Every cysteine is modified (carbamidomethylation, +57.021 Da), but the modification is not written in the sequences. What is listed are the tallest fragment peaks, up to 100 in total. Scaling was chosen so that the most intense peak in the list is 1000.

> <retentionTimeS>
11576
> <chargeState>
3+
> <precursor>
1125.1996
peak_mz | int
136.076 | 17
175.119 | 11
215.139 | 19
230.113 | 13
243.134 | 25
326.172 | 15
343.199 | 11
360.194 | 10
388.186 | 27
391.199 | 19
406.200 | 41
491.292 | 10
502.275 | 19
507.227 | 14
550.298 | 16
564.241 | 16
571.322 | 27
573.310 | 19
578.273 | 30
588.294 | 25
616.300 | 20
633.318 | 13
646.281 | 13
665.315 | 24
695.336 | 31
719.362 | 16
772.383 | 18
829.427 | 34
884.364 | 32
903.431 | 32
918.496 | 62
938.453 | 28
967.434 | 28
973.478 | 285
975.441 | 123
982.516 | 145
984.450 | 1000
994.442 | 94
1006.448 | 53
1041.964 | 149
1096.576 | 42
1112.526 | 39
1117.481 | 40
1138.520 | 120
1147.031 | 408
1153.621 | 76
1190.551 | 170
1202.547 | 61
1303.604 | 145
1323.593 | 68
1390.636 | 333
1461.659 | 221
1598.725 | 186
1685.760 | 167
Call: EIYLNVDFSPLDPNASHASTGGDGSGAQAAAANR 0.99
Theoretical neutral mass: 3372.5607 Da; Error: +4.8 ppm; Intensity explained: 78%; Bond coverage: 19 of 33; From protein: RNA binding protein, putative (BN1205_000150, B9QR64); Organism: Toxoplasma gondii; Neutral mass: 3372.577 Da; Order not fixed by the main ion series: E1-I2, L4-N5, V6-F8, P10-L11, P13-A15, G21-D23, G24-S25, G26-Q28, A32-N33
Peak annotations: 136.076: imm Y; 175.119: y1; 215.139: a2; 243.134: b2; 326.172: internal PLD; 360.194: y3; 388.186: b3-H2O; 391.199: internal YLN; 406.200: b3; 502.275: y5; 573.310: y6; 616.300: b5-NH3; 633.318: b5; 829.427: y9; 973.478: y11; 975.441: y22-H2O(2+); 984.450: y22(2+); 1041.964: y23(2+); 1138.520: y25-NH3(2+); 1147.031: y25(2+); 1190.551: y26(2+); 1202.547: y14; 1303.604: y15; 1390.636: y16; 1461.659: y17; 1598.725: y18; 1685.760: y19

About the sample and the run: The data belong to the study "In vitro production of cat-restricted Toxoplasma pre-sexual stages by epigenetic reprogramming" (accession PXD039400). The study's record names Homo sapiens and Toxoplasma gondii RH. Recorded for this sample: strain: RH AP2XII-1 mAID / AP2XI-2 mAID; material: infected human foreskin fibroblast cells; genotype: AP2XII-1 and AP2XI-2 conditional double knockdown (auxin-inducible degron); treatment: indole-3-acetic acid (AP2 depletion); time: 48 h; medium: DMEM with 10% fetal bovine serum. The digest was prepared with trypsin. Tandem mass spectra were obtained on Q Exactive HF.